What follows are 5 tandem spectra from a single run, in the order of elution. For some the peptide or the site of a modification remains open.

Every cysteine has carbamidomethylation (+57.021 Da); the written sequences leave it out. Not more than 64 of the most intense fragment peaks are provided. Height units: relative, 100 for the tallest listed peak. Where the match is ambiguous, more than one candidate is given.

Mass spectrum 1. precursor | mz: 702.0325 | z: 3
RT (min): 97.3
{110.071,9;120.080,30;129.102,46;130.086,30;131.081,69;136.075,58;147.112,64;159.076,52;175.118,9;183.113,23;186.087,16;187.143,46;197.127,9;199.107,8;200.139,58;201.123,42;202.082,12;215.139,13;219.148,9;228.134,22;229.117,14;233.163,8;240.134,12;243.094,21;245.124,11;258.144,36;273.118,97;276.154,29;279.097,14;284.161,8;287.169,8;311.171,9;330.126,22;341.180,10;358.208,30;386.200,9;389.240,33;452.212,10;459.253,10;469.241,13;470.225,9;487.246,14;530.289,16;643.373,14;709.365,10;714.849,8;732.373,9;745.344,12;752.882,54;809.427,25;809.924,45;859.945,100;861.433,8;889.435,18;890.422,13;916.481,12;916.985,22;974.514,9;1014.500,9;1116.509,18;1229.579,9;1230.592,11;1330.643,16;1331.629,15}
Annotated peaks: 147.112 = y1+ +K, 276.154 = y2+ +E, 389.240 = y3+ +I, 709.365 = y13++, 752.882 = y14++ +S, 809.427 = y15++ +I, 859.945 = y16++ +T, 916.481 = y17++ +I, 159.076 = b2+ +SA, 273.118 = b3+ +N, 386.200 = b4+ +I, 487.246 = b5+ +T, 129.102 = y1-H2O+, 130.086 = y1-NH3+, 258.144 = y2-H2O+, 452.212 = y8-NH3++, 469.241 = b5-H2O+, 470.225 = b5-NH3+, 131.081 = a2+, 245.124 = a3+, 358.208 = a4+, 459.253 = a5+, 183.113 = internal IS-H2O, 186.087 = internal AN, 187.143 = internal IT-CO, 197.127 = internal IT-H2O, 200.139 = internal NI-CO, 201.123 = internal IS, 202.082 = internal SN, 215.139 = internal IT, 228.134 = internal NI, 229.117 = internal DI, 809.924 = y15++ isotope, 916.985 = y17++ isotope
Possible identities:
* SANITISNAVGRLSSEDIEK: good

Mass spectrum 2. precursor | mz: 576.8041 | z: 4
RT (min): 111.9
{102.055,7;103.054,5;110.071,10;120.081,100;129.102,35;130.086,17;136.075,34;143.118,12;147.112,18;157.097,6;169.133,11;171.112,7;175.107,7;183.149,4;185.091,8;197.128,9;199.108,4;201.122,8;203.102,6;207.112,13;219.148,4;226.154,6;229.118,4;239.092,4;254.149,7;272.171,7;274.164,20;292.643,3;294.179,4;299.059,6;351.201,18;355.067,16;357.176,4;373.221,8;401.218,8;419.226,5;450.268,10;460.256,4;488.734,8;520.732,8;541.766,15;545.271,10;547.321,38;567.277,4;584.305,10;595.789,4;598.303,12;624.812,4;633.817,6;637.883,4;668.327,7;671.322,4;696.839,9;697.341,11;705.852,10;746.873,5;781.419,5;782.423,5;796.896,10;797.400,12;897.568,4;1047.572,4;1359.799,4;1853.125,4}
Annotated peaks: 147.112 = y1+ +K, 294.179 = y2+ +F, 351.201 = y3+ +G, 450.268 = y4+ +V, 547.321 = y5+ +P, 274.164 = y5++, 781.419 = y7+ +SF, 203.102 = b2+ +TT, 541.766 = b9++, 598.303 = b10++ +L, 633.817 = b11++ +A, 705.852 = b13++ +SG, 129.102 = y1-H2O+, 130.086 = y1-NH3+, 185.091 = b2-H2O+, 624.812 = b11-H2O++, 668.327 = b12-H2O++, 696.839 = b13-H2O++, 697.341 = b13-NH3++, 796.896 = b15-H2O++, 797.400 = b15-NH3++, 175.107 = a2+, 143.118 = internal GL-CO, 157.097 = internal VG, 169.133 = internal PV-CO, 171.112 = internal GL, 197.128 = internal PV, 201.122 = internal LS, 254.149 = internal PVG, 401.218 = internal FPVG, 102.055 = Imm-E, 110.071 = Imm-H, 120.081 = Imm-F, 782.423 = y7+ isotope
Possible identities:
* TTESQLHRELASGLSFPVGFK: firm

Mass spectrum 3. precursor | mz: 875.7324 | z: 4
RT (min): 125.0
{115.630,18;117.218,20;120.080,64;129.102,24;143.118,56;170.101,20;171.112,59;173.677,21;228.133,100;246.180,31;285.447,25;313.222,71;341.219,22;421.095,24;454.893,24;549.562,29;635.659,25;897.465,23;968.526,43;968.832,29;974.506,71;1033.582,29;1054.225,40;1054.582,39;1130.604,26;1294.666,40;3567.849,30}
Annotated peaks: 246.180 = y2+ +VK, 974.506 = y9+, 171.112 = b2+ +IG, 228.133 = b3+ +G, 341.219 = b4+ +I, 1054.582 = b22++, 129.102 = y1-H2O+, 143.118 = a2+, 313.222 = a4+, 120.080 = Imm-F
Possible identities:
* IGGIGTVPVGRVETGVIKAGM[+15.9949]VVTFAPSNVTTEVK: tentative

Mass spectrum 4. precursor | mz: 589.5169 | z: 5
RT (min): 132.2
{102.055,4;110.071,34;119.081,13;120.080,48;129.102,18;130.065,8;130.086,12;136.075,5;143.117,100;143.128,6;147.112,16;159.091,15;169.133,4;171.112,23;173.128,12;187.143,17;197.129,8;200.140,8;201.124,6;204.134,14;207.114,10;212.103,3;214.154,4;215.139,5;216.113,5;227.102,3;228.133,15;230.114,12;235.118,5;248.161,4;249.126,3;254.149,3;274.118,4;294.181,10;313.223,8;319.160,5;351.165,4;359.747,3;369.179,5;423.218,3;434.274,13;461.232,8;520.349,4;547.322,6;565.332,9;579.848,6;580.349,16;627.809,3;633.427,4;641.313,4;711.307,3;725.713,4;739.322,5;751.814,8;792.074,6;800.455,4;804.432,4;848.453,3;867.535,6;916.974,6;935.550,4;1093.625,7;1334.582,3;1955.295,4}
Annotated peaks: 147.112 = y1+ +K, 294.181 = y2+ +F, 204.134 = y3++ +L, 520.349 = y4+ +L, 633.427 = y5+ +I, 867.535 = y7+ +PH, 434.274 = y7++, 1093.625 = y9+ +PE, 547.322 = y9++, 792.074 = y20+++, 171.112 = b2+ +GL, 228.133 = b3+ +G, 129.102 = y1-H2O+, 130.086 = y1-NH3+, 916.974 = b17-H2O++, 143.117 = a2+, 200.140 = a3+, 173.128 = internal SL-CO, 187.143 = internal IT-CO, 197.129 = internal IT-H2O, 201.124 = internal SL, 212.103 = internal TQ-H2O, 215.139 = internal IT, 227.102 = internal PE, 230.114 = internal TQ, 235.118 = internal PH, 102.055 = Imm-E, 110.071 = Imm-H, 120.080 = Imm-F, 136.075 = Imm-Y, 159.091 = Imm-W
Possible identities:
* GLGITQSLGWVHYETHAPEPHILLFK: good

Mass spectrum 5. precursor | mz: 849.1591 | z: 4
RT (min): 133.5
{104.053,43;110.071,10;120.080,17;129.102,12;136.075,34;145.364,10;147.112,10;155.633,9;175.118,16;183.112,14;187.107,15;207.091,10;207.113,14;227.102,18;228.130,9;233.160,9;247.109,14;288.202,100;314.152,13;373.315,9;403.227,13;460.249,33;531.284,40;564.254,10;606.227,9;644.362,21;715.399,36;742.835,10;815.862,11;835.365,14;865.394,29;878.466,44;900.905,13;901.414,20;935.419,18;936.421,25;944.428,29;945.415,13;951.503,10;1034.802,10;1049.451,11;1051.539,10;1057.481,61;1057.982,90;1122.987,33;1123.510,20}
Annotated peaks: 175.118 = y1+ +R, 288.202 = y2+ +L, 403.227 = y3+ +D, 460.249 = y4+ +G, 531.284 = y5+ +A, 644.362 = y6+ +I, 715.399 = y7+ +A, 878.466 = y8+ +Y, 835.365 = b7+, 815.862 = b15++, 865.394 = b16++ +V, 900.905 = b17++ +A, 944.428 = b18++ +S, 1057.481 = b20++ +PE, 1122.987 = b21++ +M, 935.419 = b18-H2O++, 227.102 = internal PE, 104.053 = Imm-M, 110.071 = Imm-H, 120.080 = Imm-F, 136.075 = Imm-Y, 901.414 = b17++ isotope, 1057.982 = b20++ isotope
Possible identities:
* NFTSRNDGNPATHAFVASPEMVTAYAIAGDLR: good

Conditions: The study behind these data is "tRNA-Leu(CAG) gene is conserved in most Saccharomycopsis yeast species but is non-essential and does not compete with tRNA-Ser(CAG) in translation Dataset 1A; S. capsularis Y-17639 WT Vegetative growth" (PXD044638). The sample is from Saccharomycopsis capsularis. The enzyme used for digestion was trypsin. Instrument and fragmentation method: Q Exactive, HCD.